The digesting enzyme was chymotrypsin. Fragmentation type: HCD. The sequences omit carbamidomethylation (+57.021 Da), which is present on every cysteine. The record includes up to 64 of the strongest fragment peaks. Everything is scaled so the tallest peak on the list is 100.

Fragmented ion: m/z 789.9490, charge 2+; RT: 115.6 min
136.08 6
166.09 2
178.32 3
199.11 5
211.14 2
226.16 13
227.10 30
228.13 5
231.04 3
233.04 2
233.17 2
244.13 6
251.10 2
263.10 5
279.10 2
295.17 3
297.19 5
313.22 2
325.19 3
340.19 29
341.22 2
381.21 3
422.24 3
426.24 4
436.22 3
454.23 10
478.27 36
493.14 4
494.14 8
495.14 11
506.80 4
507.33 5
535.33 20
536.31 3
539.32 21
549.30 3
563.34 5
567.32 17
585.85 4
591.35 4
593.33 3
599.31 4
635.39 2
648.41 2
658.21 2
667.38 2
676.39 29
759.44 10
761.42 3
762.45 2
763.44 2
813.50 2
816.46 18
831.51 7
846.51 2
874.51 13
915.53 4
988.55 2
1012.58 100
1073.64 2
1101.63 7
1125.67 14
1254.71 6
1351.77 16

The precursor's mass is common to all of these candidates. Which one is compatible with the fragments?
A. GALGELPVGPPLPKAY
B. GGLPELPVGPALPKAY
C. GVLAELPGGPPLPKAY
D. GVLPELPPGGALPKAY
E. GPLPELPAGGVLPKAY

GGLPELPVGPALPKAY, listed as B. b and y ions matched to peaks: 5 for A, 20 for B, 6 for C, 5 for D and 5 for E.

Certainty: 99%
Ion assignments: y10 at 1012.58 | y4 at 478.27 | int PE at 227.10 | y13^2+ at 676.39 | int LPE at 340.19 | a6 at 539.32 | int PVGPAL at 535.33 | y8 at 816.46 | b6 at 567.32 | y13 at 1351.77 | y11 at 1125.67 | int PK at 226.16 | b5 at 454.23 | y7 at 759.44 | b12 at 1101.63 | imm(Y) at 136.08 | y12 at 1254.71 | int PALPK at 507.33 | y11^2+ at 563.34 | a4 at 297.19 | b3 at 228.13 | int PE-CO at 199.11 | y10^2+ at 506.80 | y9 at 915.53 | y5 at 591.35 | a5 at 426.24 | b6-H2O at 549.30 | int PELPV at 536.31 | int PVGPA at 422.24 | int PELPVG at 593.33 | y3 at 381.21 | b4 at 325.19 | b5-H2O at 436.22 | b8 at 763.44 | b11 at 988.55 | y13-H2O^2+ at 667.38 | int LP at 211.14 | a12 at 1073.64